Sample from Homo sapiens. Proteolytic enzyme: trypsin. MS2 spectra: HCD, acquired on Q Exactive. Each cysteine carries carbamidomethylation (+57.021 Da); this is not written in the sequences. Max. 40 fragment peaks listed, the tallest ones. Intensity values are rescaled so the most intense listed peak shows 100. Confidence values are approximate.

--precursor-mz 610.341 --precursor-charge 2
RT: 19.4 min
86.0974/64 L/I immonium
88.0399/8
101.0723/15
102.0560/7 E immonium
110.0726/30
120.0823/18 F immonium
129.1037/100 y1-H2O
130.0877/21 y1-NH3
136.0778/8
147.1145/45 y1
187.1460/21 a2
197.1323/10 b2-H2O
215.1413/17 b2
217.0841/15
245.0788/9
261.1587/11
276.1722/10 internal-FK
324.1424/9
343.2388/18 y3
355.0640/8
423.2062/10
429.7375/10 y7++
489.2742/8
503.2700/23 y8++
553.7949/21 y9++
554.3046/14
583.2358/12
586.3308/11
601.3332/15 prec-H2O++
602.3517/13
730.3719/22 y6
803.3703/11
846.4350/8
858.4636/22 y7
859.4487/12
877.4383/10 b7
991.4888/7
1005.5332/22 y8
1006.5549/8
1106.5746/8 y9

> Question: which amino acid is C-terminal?
Lysine, written K.

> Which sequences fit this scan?
ITFKEEEPVK (confidence 0.99)

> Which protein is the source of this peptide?
Heterogeneous nuclear ribonucleoprotein D0 (HNRNPD, Q14103), residues 228 to 237 (not unique: other genes encoding it, 1).